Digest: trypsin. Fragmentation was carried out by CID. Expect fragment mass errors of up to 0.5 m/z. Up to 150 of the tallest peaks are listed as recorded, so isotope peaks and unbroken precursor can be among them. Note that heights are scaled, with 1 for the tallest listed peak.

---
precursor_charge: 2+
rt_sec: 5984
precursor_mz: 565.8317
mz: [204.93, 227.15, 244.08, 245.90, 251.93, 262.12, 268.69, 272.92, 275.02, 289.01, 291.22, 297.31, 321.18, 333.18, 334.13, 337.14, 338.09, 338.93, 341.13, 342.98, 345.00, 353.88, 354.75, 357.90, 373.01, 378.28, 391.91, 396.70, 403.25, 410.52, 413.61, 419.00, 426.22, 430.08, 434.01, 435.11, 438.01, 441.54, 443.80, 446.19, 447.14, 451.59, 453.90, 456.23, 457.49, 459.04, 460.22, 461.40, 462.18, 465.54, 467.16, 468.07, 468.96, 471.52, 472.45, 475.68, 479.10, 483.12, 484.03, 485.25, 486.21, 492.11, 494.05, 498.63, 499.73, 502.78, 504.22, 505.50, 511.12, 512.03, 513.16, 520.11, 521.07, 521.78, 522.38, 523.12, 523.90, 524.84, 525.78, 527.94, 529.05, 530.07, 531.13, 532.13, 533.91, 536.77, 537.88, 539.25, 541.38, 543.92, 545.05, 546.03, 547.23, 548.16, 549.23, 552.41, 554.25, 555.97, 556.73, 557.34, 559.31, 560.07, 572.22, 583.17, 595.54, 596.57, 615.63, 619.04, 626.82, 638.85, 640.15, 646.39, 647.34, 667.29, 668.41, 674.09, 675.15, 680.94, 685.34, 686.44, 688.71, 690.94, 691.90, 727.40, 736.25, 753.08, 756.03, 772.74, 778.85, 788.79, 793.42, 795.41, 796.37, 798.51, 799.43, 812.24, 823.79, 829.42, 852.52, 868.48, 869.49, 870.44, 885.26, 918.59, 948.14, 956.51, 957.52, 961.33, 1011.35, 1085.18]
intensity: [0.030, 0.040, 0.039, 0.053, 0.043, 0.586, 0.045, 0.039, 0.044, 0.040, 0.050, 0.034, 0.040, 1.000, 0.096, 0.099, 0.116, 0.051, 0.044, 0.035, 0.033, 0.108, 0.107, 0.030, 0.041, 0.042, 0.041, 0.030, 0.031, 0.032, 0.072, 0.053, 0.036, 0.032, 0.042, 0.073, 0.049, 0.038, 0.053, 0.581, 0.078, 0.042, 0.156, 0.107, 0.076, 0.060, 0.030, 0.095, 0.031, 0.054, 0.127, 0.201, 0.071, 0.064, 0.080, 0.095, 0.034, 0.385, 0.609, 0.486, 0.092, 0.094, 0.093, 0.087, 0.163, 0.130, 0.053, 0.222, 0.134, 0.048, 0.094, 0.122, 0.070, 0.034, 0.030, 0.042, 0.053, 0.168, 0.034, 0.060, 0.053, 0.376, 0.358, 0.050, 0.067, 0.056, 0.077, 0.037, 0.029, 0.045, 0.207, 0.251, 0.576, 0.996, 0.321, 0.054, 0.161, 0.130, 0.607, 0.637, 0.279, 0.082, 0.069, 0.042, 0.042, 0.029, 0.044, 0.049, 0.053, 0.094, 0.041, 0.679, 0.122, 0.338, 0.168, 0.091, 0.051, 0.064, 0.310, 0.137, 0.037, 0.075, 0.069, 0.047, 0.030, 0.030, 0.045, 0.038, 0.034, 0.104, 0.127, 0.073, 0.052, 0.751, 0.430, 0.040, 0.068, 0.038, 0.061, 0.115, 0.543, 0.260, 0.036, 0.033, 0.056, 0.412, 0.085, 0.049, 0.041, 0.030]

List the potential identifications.
(pyro)-QLLFSLLASR, probability 0.99

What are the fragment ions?
244.08 → y2-H2O
262.12 → y2
321.18 → b3-NH3
333.18 → y3
338.09 → b3
446.19 → y4
447.14 → y4+i
453.90 → y8^2
467.16 → b4-H2O
554.25 → b5-H2O
556.73 → prec-H2O^2
559.31 → y5
572.22 → b5
646.39 → y6
647.34 → y6+i
685.34 → b6
686.44 → b6+i
793.42 → y7
798.51 → b7
799.43 → b7+i
869.49 → b8
870.44 → b8+i
956.51 → b9
957.52 → b9+i

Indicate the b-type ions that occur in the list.
b3, b5, b6, b7, b8 and b9.

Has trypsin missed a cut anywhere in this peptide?
None present.

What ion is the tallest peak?
m/z 333.18 is assigned as y3, that is, the last 3 residues (ASR), charge 1+.

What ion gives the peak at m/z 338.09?
The annotation at m/z 338.09 is b3, which stands for the first 3 residues (QLL), charge 1+.